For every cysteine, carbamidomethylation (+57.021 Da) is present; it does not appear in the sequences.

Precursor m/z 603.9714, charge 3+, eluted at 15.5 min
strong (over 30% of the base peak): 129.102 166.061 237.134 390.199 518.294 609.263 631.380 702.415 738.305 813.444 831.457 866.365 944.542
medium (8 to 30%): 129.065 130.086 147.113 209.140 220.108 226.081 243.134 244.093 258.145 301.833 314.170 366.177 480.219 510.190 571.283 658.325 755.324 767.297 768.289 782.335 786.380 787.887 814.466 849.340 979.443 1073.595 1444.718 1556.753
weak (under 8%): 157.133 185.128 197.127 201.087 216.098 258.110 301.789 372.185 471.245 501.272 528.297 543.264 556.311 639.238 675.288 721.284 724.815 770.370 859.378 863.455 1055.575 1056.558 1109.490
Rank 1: VHENEEQIEALKNEK, probability 99%
Modified residues: none | Molecular formula: C76H124N22O29 | Calculated mass: 1808.8905 Da | Matched intensity: 74% | Bond coverage: 12 of 14 | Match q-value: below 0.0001 | Protein: M protein, serotype 2.1 (SMACR_05516, A0A8S8ZTS9) | Residues: 136-150 | Protein's organism: Sordaria macrospora
Fragment assignments:
129.102  y1-H2O
130.086  y1-NH3
147.113  y1
157.133  internal-AL-CO
185.128  internal-AL
201.087  internal-EA
209.140  a2
216.098  internal-EN-CO
226.081  internal-EN-H2O
237.134  b2
243.134  internal-IE
244.093  internal-EN
258.110  internal-EQ
258.145  y2-H2O
314.170  internal-IEA
366.177  b3
372.185  y3-H2O
390.199  y3
480.219  b4
501.272  y4-NH3
518.294  y4
609.263  b5
631.380  y5
702.415  y6
721.284  b6-NH3
738.305  b6
813.444  y7-H2O
831.457  y7
849.340  b7-NH3
866.365  b7
944.542  y8
979.443  b8
1055.575  y9-NH3
1444.718  y12
1556.753  y13-NH3

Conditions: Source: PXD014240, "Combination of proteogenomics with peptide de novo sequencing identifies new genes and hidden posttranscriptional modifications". Taxon: Sordaria macrospora. Experimental condition: strain: R19027 (wild type); genotype: wild type; genome: PRJNA391581; material: mycelium; time: 7 days; medium: BMM liquid medium; method: trypsin digestion, pH 8. Protein cleavage by trypsin.